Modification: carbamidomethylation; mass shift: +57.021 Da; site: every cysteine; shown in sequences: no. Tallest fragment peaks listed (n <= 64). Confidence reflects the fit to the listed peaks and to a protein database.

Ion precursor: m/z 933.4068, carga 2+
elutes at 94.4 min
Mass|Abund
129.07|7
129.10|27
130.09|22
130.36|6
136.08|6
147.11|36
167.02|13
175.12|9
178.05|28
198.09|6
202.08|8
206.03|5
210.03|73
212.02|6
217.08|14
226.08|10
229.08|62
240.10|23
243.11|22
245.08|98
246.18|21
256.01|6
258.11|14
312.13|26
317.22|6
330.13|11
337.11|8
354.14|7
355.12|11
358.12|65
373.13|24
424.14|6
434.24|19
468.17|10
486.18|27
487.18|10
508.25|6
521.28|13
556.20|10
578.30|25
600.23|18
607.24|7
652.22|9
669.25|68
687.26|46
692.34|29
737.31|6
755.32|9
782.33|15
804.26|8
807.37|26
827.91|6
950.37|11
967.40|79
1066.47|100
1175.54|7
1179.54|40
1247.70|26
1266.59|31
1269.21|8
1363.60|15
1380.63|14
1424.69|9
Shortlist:
1. [Acetyl]-ADEQNSIVCDNGSGMVK 99%
PTMs: acetylation on the N-terminus; Backbone bonds with an ion: 14 of 16; Source protein: Actin (LtaPh_0412100, A0A640K9C6); Location: 2-18; Neutral mass: 1864.799 Da
Fragment matches: {"129.10": "y1-H2O", "130.09": "y1-NH3", "147.11": "y1", "202.08": "NS internal", "217.08": "DE-CO internal", "229.08": "b2", "240.10": "EQ-H2O internal", "243.11": "QN internal", "245.08": "DE internal", "246.18": "y2", "258.11": "EQ internal", "330.13": "a3", "355.12": "DEQ-H2O internal", "358.12": "b3", "373.13": "DEQ internal", "434.24": "y4", "468.17": "b4-H2O", "486.18": "b4", "487.18": "DEQN internal", "521.28": "y5", "578.30": "y6", "600.23": "b5", "669.25": "b6-H2O", "687.26": "b6", "692.34": "y7", "782.33": "b7-H2O", "807.37": "y8", "950.37": "y9-NH3", "967.40": "y9", "1066.47": "y10", "1179.54": "y11", "1266.59": "y12", "1363.60": "y13-NH3", "1380.63": "y13"}

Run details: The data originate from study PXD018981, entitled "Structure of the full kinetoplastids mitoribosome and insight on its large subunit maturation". Species in the dataset: Leishmania tarentolae and Trypanosoma cruzi cruzi. Proteolysis was carried out with trypsin. Precursors were fragmented using HCD; instrument: Q Exactive.